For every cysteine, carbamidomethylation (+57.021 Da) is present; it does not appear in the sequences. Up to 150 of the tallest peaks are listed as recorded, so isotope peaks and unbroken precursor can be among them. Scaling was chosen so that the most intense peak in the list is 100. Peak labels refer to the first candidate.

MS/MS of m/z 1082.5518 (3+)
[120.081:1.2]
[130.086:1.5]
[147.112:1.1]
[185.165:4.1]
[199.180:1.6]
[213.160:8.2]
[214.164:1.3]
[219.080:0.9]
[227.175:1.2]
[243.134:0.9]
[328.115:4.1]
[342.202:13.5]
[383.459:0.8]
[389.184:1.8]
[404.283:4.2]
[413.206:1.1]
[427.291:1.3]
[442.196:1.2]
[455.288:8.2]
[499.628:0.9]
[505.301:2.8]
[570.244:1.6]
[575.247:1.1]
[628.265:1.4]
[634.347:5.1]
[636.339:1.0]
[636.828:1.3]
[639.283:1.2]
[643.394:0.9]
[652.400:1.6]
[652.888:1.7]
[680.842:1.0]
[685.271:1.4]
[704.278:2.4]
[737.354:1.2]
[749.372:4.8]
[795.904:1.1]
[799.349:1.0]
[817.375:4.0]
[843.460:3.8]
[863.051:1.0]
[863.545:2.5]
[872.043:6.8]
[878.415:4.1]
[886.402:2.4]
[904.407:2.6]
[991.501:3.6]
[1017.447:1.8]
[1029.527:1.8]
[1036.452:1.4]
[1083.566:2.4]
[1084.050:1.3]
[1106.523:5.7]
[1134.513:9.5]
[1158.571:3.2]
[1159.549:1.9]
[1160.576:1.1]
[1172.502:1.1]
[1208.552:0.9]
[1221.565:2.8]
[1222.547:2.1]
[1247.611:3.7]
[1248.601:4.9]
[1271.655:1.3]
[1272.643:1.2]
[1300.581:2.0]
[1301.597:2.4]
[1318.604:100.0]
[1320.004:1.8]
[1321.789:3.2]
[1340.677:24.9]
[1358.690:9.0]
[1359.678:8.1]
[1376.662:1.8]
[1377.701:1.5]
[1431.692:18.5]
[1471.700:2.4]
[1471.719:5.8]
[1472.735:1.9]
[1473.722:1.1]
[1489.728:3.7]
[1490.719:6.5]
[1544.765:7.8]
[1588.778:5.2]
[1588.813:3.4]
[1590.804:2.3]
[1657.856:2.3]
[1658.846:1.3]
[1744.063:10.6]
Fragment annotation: {"1318.604": "y12", "1340.677": "b12-H2O", "1431.692": "y13", "342.202": "b3", "1358.690": "b12", "213.160": "b2", "455.288": "b4", "1544.765": "y14", "1490.719": "b13 13C", "1471.719": "b13-H2O", "1106.523": "y10", "1588.778": "b14", "634.347": "y6", "749.372": "y7", "328.115": "PDD internal", "185.165": "a2", "878.415": "y8", "843.460": "b7", "1489.728": "b13", "991.501": "y9", "1158.571": "b10", "505.301": "y5", "1221.565": "y11", "1301.597": "y12-NH3", "1657.856": "y15", "1300.581": "y12-H2O", "389.184": "PYQ internal", "1029.527": "b9", "570.244": "PDDIE internal", "199.180": "IL-CO internal", "130.086": "y1-NH3", "685.271": "PDDIED internal", "1658.846": "y15 13C", "1271.655": "b11", "427.291": "a4", "214.164": "b2 13C", "227.175": "IL internal", "147.112": "y1", "575.247": "PYQGE internal", "243.134": "LE internal", "219.080": "SM internal"}
Sequences that fit: {"VLELPYQGEELSMVILLPDDIEDESTGLK": "confident, 99%"}
Elemental formula: C144H233N31O51S
Monoisotopic mass: 3244.6312 Da
Mass error: +0.7 ppm
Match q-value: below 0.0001
From protein: Leukocyte elastase inhibitor (SERPINB1, P30740)
Protein positions: 216-244
Organism: Homo sapiens
Observed mass: 3244.634 Da
Residues the ladder does not order: V1-L2, P5-Q7, G8-E9, S25-L28

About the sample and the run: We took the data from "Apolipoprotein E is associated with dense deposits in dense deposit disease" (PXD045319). The biological source of the sample is Homo sapiens. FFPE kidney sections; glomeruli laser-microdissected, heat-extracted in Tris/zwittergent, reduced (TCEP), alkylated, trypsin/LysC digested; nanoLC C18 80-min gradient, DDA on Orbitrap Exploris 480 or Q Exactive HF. Recorded for this sample: material: laser-microdissected glomeruli (FFPE kidney biopsy). Peptides were generated by digestion with trypsin.